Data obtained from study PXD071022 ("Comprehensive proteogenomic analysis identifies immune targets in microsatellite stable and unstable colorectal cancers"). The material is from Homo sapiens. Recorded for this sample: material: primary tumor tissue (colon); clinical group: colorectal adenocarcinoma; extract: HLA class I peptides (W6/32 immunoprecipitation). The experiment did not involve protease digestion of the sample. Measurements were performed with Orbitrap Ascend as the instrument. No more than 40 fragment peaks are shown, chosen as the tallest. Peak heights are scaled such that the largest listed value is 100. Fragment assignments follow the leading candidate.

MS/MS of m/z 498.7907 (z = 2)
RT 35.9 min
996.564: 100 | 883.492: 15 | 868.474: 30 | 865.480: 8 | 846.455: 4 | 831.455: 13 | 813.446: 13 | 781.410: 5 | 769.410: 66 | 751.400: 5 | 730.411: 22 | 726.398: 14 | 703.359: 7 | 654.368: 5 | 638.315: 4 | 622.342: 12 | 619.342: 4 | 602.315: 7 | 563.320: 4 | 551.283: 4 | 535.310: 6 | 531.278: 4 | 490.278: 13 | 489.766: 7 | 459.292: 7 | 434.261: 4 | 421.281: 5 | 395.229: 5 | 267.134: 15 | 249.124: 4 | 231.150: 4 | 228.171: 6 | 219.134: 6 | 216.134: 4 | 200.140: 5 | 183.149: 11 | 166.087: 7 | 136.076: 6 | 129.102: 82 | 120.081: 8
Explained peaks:
- y2, 219.134
- y4, 434.261
- y5, 535.310
- y6, 622.342
- y7, 769.410
- y8, 868.474
- b2, 228.171
- b5, 563.320
- b8, 865.480
- y7-H2O, 751.400
- p-NH3++, 490.278
- imm F, 120.081
Match: KVFSTKSSL
Est. probability: 0.99
Modifications: none
Elemental formula: C45H77N11O14
Precursor mass error: +1.7 ppm
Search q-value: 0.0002
Protein match: Zinc finger protein 557 (ZNF557, Q8N988)
Taxon: Homo sapiens
Looks chimeric with: KSSDIAKTF (2+), giving y1 166.087, b2 216.134, y2 267.134, y3 395.229, b5 531.278, b6 602.315, b7 730.411, y7 781.410, b8 831.455